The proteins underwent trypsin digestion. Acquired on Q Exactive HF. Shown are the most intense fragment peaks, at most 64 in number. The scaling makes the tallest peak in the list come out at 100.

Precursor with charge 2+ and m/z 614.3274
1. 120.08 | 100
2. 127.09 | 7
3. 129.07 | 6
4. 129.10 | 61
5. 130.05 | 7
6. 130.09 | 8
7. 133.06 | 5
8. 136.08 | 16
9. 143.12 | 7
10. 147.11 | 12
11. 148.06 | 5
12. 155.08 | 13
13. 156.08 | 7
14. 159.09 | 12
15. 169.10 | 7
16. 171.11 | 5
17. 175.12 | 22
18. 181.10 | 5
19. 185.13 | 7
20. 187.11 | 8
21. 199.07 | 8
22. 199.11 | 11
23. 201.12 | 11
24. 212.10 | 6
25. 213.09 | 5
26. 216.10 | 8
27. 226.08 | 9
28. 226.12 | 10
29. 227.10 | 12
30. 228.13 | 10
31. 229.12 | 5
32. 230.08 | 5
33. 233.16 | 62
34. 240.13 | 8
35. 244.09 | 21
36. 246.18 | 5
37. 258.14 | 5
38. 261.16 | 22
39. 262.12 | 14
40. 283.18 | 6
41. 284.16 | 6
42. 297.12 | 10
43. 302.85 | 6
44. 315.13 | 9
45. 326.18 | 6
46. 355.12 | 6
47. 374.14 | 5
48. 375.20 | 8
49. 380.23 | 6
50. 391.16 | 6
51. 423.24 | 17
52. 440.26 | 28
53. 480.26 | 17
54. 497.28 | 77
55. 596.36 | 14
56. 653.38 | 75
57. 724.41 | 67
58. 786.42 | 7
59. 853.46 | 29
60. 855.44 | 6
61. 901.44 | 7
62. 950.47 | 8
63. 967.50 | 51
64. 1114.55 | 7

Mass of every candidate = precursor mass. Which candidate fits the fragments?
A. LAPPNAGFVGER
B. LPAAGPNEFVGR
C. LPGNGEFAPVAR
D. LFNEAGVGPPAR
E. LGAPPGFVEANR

The answer is D, LFNEAGVGPPAR. How many b and y ions does each candidate match? 3 for A, 2 for B, 2 for C, 11 for D and 3 for E.

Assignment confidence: 0.99
Annotation:
120.08,imm F
127.09,GP-CO internal
129.07,AG internal
155.08,GP internal
169.10,PA internal
175.12,y1
216.10,NE-CO internal
226.08,NE-H2O internal
228.13,AGV internal
233.16,a2
244.09,NE internal
261.16,b2
262.12,FN internal
297.12,NEA-H2O internal
315.13,NEA internal
326.18,y3-NH3
375.20,b3
423.24,y4-NH3
440.26,y4
480.26,y5-NH3
497.28,y5
596.36,y6
653.38,y7
724.41,y8
853.46,y9
950.47,y10-NH3
967.50,y10
1114.55,y11